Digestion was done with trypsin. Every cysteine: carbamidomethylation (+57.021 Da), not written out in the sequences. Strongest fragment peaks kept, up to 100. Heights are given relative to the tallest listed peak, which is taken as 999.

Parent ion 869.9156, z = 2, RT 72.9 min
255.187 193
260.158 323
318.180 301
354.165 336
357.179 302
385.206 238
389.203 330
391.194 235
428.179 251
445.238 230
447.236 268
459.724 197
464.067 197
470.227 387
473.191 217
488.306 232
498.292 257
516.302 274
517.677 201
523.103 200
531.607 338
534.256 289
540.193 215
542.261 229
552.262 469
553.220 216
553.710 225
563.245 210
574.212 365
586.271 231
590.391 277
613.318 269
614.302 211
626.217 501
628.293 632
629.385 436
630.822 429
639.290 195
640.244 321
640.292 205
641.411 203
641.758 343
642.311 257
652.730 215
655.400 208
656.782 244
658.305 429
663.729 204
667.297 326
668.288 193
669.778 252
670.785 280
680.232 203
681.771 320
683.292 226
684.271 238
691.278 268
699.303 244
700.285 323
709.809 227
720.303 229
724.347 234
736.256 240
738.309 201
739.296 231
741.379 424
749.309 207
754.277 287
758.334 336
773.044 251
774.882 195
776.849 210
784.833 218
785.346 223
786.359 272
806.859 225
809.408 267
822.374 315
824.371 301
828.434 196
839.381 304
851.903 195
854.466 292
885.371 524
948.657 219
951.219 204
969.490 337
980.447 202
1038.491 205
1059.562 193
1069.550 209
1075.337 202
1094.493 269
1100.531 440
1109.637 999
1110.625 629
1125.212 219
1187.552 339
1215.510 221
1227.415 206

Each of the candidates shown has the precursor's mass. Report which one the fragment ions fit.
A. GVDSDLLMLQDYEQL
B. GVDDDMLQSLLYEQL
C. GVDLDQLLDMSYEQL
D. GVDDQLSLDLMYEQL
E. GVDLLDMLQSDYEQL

The peptide is GVDLDQLLDMSYEQL (C). Ion types: b and y; matched: 5 for A, 4 for B, 12 for C, 5 for D and 8 for E.

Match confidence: confident
Peaks accounted for: b6 = 628.29 | y7 = 885.37 | y4 = 552.26 | b10 = 1100.53 | b7 = 741.38 | b11 = 1187.55 | b9 = 969.49 | y3 = 389.20 | y2 = 260.16 | b8 = 854.47 | y4-18 = 534.26 | y9-17 = 1094.49 | b4 = 385.21 | b7-17 = 724.35 | y8-18 = 980.45 | y5 = 639.29